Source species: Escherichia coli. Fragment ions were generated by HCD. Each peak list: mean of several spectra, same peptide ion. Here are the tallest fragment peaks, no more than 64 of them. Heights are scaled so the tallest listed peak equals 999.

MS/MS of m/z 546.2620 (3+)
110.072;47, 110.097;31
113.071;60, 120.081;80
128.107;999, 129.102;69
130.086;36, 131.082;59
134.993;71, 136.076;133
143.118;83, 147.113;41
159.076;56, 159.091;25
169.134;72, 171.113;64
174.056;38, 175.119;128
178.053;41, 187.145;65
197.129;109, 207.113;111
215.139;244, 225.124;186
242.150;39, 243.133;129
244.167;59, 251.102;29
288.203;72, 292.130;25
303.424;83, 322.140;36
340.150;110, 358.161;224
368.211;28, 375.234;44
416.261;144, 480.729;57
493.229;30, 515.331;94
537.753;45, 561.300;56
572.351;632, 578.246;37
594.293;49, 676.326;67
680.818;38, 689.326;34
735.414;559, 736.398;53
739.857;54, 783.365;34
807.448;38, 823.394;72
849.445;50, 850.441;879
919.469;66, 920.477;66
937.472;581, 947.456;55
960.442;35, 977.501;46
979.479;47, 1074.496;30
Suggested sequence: ASTW[Trp->Kynurenin]LNHFDADSLR (fairly confident)
Chemical formula: C71H105N21O24 | Monoisotopic mass: 1635.7641 Da | Matched intensity: 14% | Backbone bonds with an ion: 12 of 13 | Residues whose order the peaks leave open: A10-D11
Identified fragments: 175.119 is y1+ | 120.081 is imm(F) | 288.203 is y2+ | 823.394 is y7+ | 676.326 is y6+ | 131.082 is a2+ | 480.729 is y8++ | 159.076 is b2+ | 561.300 is y5+ | 739.857 is y12++ | 594.293 is y10++ | 110.072 is imm(H) | 537.753 is y9++ | 375.234 is y3+ | 680.818 is y11-NH3++ | 689.326 is y11++ | 783.365 is y13++ | 1074.496 is y9+ | 159.091 is imm(W)